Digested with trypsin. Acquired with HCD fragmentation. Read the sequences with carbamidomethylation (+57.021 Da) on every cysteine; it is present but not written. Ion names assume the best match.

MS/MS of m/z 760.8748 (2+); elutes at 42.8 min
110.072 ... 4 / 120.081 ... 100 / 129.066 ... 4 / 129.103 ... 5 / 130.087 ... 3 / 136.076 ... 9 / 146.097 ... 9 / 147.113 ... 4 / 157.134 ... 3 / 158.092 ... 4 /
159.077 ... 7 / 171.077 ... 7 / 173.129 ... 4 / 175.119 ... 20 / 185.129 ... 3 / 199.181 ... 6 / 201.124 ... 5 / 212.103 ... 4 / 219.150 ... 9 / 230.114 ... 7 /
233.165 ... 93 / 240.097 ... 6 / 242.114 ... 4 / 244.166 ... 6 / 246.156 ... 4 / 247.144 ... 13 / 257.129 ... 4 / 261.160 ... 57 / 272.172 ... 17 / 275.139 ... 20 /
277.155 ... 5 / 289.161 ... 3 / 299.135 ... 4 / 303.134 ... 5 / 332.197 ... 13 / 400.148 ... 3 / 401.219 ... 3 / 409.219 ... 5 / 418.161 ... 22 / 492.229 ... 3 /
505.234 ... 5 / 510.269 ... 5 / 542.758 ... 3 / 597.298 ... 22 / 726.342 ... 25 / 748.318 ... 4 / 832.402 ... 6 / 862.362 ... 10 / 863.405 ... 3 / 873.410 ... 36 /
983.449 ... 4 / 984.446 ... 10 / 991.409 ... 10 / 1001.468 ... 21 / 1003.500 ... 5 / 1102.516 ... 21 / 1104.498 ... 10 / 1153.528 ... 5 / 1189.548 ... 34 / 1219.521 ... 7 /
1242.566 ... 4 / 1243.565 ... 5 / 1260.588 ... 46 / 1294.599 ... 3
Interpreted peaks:
mz,ion
175.119,y1
246.156,y2
409.219,y3
510.269,y4
597.298,y5
726.342,y6
873.410,y7
1001.468,y8
1102.516,y9
1189.548,y10
1260.588,y11
261.160,b2
332.197,b3
158.092,y1-NH3
983.449,y8-H2O
984.446,y8-NH3
492.229,y8-H2O 2+
542.758,y9-H2O 2+
1242.566,y11-H2O
1243.565,y11-NH3
401.219,b4-H2O
233.165,a2
157.134,LA-CO internal
159.077,AS internal
185.129,LA internal
212.103,TQ-H2O internal
230.114,TQ internal
120.081,Imm-F
136.076,Imm-Y
Rank 1: FLASTQFESTYAR, probability 0.99
Calculated monoisotopic mass: 1519.7307 Da
Precursor error: +2.9 ppm
Share of listed intensity explained: 70%
Backbone bonds with an ion: 11 of 12
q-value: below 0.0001
Observed mass: 1519.735 Da
Residues whose order the peaks leave open: F1-L2